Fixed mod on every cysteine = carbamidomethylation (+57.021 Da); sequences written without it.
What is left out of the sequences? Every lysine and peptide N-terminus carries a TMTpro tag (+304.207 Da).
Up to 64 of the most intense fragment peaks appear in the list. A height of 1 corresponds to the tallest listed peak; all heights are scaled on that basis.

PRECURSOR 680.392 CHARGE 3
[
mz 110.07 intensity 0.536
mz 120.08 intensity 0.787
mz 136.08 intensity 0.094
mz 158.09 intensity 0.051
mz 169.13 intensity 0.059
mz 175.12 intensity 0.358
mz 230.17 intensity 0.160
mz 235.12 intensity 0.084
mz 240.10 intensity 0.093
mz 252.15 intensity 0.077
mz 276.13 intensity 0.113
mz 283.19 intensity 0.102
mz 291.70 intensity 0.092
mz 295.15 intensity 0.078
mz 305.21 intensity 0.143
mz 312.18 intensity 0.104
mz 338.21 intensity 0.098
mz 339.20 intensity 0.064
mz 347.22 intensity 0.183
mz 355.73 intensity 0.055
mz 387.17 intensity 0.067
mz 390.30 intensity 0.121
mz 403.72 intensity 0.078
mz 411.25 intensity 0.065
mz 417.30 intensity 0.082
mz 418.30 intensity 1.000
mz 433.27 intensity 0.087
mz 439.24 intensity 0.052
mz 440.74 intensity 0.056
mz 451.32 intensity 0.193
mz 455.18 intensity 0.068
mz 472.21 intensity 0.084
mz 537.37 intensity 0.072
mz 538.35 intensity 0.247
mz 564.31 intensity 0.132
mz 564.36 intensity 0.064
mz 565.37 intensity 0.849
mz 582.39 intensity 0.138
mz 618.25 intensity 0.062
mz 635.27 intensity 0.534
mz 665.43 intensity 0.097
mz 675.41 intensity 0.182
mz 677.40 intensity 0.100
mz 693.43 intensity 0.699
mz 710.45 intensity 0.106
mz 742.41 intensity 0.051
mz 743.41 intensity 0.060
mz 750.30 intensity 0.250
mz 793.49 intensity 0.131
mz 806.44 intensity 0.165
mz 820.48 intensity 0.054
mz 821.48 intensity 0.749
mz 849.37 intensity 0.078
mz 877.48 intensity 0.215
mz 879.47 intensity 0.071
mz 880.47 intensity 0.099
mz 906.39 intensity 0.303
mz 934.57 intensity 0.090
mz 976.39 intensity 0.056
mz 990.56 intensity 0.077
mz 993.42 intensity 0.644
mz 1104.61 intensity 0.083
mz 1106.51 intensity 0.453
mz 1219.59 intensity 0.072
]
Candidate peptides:
  QMLEALNFLHSK (confident, 99%)
Modifications: only the fixed ones | Formula: C80[13C]14H153N19[15N]4O24S | Monoisotopic mass: 2038.1531 Da | Share of listed intensity explained: 25% | Bond coverage: 10 of 11 | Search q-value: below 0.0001 | Source protein: Serine/threonine-protein kinase 10 (STK10, O94804) | Location: 140-151 | Measured neutral mass: 2038.154 Da | Order taken from the database: F8-L9
Peak annotations: 110.07 -> immonium H; 120.08 -> immonium F; 305.21 -> tag ion; 338.21 -> y3++; 433.27 -> b1+; 451.32 -> y1+; 538.35 -> y2+; 564.31 -> b2+; 675.41 -> y3+; 677.40 -> b3+; 742.41 -> b10-H2O++; 806.44 -> b4+; 877.48 -> b5+; 990.56 -> b6+; 1104.61 -> b7+
Likely also present: LFQQILSGVDYCHR, charge 3, m/z 680.69; its peaks: 175.12 -> y1+; 312.18 -> y2+; 472.21 -> y3+; 565.37 -> b2+; 635.27 -> y4+; 693.43 -> b3+; 750.30 -> y5+; 821.48 -> b4+; 849.37 -> y6+; 906.39 -> y7+; 934.57 -> b5+; 993.42 -> y8+; 1106.51 -> y9+; 1219.59 -> y10+

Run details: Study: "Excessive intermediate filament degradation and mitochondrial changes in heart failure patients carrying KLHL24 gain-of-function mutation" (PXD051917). Sample: Homo sapiens. Protease: trypsin. Measured on Orbitrap Exploris 480 (HCD).